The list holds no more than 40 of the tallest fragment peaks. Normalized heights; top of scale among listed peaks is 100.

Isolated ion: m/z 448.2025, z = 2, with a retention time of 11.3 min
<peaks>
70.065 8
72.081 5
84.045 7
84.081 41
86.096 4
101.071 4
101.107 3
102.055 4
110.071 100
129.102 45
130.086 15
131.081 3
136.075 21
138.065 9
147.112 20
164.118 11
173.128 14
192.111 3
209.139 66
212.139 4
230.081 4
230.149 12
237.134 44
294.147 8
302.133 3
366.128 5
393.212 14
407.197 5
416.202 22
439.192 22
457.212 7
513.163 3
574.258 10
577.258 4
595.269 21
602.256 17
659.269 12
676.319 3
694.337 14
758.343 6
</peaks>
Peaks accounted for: 72.081: V immonium | 84.081: K-NH3 immonium | 101.107: K immonium | 110.071: H immonium | 129.102: y(1)-H2O | 130.086: y(1)-NH3 | 136.075: Y immonium | 147.112: y(1) | 209.139: a(2) | 230.149: y(2)-CH4SO | 237.134: b(2) | 294.147: y(2) | 302.133: int VSD | 366.128: int SDY | 393.212: y(3)-CH4SO | 416.202: parent-CH4SO²⁺ | 439.192: b(4) | 457.212: y(3) | 513.163: int SDYM[Oxidation] | 574.258: a(5) | 595.269: y(5)-CH4SO | 602.256: b(5) | 659.269: y(5) | 694.337: y(6)-CH4SO | 758.343: y(6)
Proposed sequence: HVSDYM[Oxidation]K (confidence 99%)
PTMs: oxidation on M6; Chemical formula: C38H58N10O13S; Calculated mass: 894.3906 Da; Intensity explained: 86%; Backbone bonds with an ion: 5 of 6; From protein: RP-L5e (MEDL_49987, A0A8S3U208); Protein positions: 105-111; Species: Mytilus edulis

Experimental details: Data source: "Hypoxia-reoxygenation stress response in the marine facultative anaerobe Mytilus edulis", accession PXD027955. Sample: Mytilus edulis. Recorded for this sample: material: digestive gland mitochondria; extract: phosphoprotein enrichment; treatment: hypoxia-reoxygenation (10 min anoxia, 15 min reoxygenation). Protein cleavage by trypsin. Mass spectrometer used: Q Exactive.